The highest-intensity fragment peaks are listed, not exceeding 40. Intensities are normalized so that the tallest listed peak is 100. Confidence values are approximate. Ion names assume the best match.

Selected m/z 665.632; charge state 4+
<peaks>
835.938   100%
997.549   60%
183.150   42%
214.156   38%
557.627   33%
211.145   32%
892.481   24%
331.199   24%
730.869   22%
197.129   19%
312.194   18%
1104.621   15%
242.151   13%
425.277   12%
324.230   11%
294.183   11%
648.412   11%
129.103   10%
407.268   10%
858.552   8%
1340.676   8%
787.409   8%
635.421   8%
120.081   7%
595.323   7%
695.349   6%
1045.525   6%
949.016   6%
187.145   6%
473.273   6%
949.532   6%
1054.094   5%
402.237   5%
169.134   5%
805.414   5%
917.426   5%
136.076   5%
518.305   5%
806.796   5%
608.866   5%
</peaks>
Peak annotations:
| m/z | ion |
|---|---|
| 331.20 | y3 +PSK |
| 402.24 | y4 +A |
| 473.27 | y5 +A |
| 917.43 | y9 |
| 1045.53 | y10 +K |
| 695.35 | y13^2 +SEK |
| 730.87 | y14^2 +A |
| 787.41 | y15^2 +I |
| 835.94 | y16^2 +P |
| 557.63 | y16^3 |
| 892.48 | y17^2 +L |
| 595.32 | y17^3 |
| 949.02 | y18^2 +I |
| 997.55 | y19^2 +P |
| 1054.09 | y20^2 +L |
| 1104.62 | y21^2 +T |
| 806.80 | y23^3 +PI |
| 242.15 | b2 +QL |
| 129.10 | y1-H2O |
| 648.41 | b6-H2O |
| 858.55 | b8-H2O |
| 214.16 | a2 |
| 183.15 | int LP-CO |
| 211.15 | int LP |
| 294.18 | int PIT-H2O |
| 312.19 | int PIT |
| 324.23 | int LPI |
| 425.28 | int LPIT |
Match: QLPITLPILPIASEKKDEAEAAPSK (very strong)
PTMs: none
Explained intensity: 86%
Cleavages seen: 15 of 24
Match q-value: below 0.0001
Protein match: ATP synthase gamma chain (atpG, Q72E03)
Location: 182-206
Neutral mass: 2658.499 Da
Stretches of unproven order: Q1-L2, P3-I4, S13-K15, D17-E20, P23-K25

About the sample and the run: The study covers Nitratidesulfovibrio vulgaris str. Hildenborough and Methanococcus maripaludis S2. Experimental condition: material: whole cells; medium: CCMA medium, anaerobic, 37 °C; time: stationary phase. The digesting enzyme was trypsin. Data were collected with HCD fragmentation on Orbitrap Exploris 480.